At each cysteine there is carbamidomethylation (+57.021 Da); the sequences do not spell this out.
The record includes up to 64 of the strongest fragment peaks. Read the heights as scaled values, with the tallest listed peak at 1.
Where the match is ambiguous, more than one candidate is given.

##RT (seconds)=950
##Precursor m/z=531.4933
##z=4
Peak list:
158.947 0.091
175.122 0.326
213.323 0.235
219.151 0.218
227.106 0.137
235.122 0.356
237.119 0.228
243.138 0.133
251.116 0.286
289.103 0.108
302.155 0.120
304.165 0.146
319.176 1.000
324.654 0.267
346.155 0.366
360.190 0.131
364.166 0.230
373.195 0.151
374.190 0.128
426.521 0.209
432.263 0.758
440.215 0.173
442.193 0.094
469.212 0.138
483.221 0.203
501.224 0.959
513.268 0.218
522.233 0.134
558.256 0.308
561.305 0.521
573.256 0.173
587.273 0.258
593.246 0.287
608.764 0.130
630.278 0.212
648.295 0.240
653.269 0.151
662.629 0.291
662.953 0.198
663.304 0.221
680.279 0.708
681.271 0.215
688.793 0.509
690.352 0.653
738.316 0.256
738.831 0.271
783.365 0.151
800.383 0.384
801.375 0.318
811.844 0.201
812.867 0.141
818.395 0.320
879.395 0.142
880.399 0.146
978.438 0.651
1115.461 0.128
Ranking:
- HPEHFVCTHCQEEIGSR - near certain
Molecular formula: C88H131N29O29S2
Calculated monoisotopic mass: 2121.9109 Da
Precursor error: +15.6 ppm
Explained intensity: 74%
Backbone bonds with an ion: 15 of 16
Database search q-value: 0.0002
Neutral mass: 2121.944 Da
Cleavage: one end was not made by the enzyme
Order taken from the database: G15-S16
Identified fragments: y1 = 175.122 | internal PE = 227.106 | b2 = 235.122 | internal EI = 243.138 | b4^2 = 251.116 | y3 = 319.176 | b5^2 = 324.654 | b3-H2O = 346.155 | b3 = 364.166 | b6^2 = 374.190 | y4 = 432.263 | b4-H2O = 483.221 | b4 = 501.224 | y9^2 = 558.256 | y5 = 561.305 | b9^2 = 573.256 | y14^3 = 587.273 | y10^2 = 608.764 | y15^3 = 630.278 | b5 = 648.295 | b10^2 = 653.269 | y16^3 = 662.629 | y11-NH3^2 = 680.279 | y11^2 = 688.793 | y6 = 690.352 | y12^2 = 738.316 | y7-H2O = 800.383 | y7-NH3 = 801.375 | y13^2 = 811.844 | y7 = 818.395 | y14^2 = 880.399 | y8 = 978.438

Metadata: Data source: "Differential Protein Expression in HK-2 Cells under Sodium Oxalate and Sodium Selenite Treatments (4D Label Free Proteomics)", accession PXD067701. organism=Homo sapiens. Sample conditions: strain: HK-2; material: cells; treatment: sodium oxalate. Enzyme: trypsin. Fragmentation by HCD; spectra measured on Q Exactive.